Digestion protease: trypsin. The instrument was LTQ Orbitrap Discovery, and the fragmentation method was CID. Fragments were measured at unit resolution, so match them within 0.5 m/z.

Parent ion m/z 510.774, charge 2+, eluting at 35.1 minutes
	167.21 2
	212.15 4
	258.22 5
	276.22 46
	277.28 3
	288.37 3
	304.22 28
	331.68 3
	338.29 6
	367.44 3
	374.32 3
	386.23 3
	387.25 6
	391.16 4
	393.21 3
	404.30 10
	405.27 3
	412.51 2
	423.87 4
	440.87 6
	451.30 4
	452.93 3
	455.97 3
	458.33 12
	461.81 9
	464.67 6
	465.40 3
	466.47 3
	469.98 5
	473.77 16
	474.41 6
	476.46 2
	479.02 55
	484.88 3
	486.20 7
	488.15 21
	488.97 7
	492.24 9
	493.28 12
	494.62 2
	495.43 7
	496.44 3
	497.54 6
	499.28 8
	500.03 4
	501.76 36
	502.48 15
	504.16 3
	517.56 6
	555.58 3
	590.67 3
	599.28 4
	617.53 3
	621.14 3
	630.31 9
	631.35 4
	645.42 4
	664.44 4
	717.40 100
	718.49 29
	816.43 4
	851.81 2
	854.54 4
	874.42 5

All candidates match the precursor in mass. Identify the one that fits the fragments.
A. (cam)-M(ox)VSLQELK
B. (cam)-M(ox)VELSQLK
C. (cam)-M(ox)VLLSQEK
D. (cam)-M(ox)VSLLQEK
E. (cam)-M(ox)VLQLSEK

(cam)-M(ox)VSLLQEK, listed as D.

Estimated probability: 90%
Labelled peaks: 717.40 (y6), 276.22 (y2 or a2), 501.76 (prec-18(2+)), 718.49 (y6 M+1), 304.22 (b2), 404.30 (y3), 630.31 (y5), 499.28 (y4-18), 387.25 (y3-17), 258.22 (y2-18), 874.42 (b7), 631.35 (y5 M+1), 391.16 (b3), 617.53 (b5), 386.23 (y3-18), 405.27 (y3 M+1)